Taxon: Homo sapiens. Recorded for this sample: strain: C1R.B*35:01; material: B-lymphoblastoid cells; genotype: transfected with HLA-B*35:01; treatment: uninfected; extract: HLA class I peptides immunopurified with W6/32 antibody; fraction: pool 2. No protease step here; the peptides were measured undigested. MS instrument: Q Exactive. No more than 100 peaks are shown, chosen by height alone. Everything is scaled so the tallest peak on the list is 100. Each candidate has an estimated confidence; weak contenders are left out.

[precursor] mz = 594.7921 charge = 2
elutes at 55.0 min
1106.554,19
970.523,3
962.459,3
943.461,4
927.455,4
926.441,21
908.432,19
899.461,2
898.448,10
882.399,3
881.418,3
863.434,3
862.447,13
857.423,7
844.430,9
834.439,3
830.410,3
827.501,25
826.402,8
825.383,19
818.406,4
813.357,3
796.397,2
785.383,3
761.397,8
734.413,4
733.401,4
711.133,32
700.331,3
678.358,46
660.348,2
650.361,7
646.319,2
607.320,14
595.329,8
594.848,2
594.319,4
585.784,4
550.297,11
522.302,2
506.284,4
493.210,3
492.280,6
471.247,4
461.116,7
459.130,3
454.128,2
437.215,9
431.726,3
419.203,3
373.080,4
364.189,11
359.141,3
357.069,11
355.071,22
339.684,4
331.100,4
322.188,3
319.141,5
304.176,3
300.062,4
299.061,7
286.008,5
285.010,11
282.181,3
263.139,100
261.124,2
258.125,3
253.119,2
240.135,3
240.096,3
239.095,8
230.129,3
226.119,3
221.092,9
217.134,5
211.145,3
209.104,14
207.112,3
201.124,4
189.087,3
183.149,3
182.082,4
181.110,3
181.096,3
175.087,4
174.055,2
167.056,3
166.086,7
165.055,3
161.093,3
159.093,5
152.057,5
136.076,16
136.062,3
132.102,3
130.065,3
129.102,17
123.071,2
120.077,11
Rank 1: HALDLGAM(ox)TPF
Chance of being right: 99%
Could also be: none close
Mods: oxidation on M8
Explained intensity: 42%
Bond coverage: 9 of 10
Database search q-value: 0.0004
Protein match: NADH dehydrogenase [ubiquinone] iron-sulfur protein 2, mitochondrial (NDUFS2, O75306)
Observed mass: 1187.570 Da
Residues whose order the peaks leave open: H1-A2
Fragment ions:
y2	263.14
b7	678.36
b9	926.44
b9-H2O	908.43
b6	607.32
b2	209.10
b9-CH4SO	862.45
y3	364.19
b5	550.30
a9	898.45
b4	437.22
b8-CH4SO	761.40
y1	166.09
a7	650.36
b7++	339.68
precursor-H2O++	585.78
y4-H2O	493.21
b3	322.19
y9-H2O	962.46
a2	181.11
b4-H2O	419.20
b3-H2O	304.18
b7-H2O	660.35
a5	522.30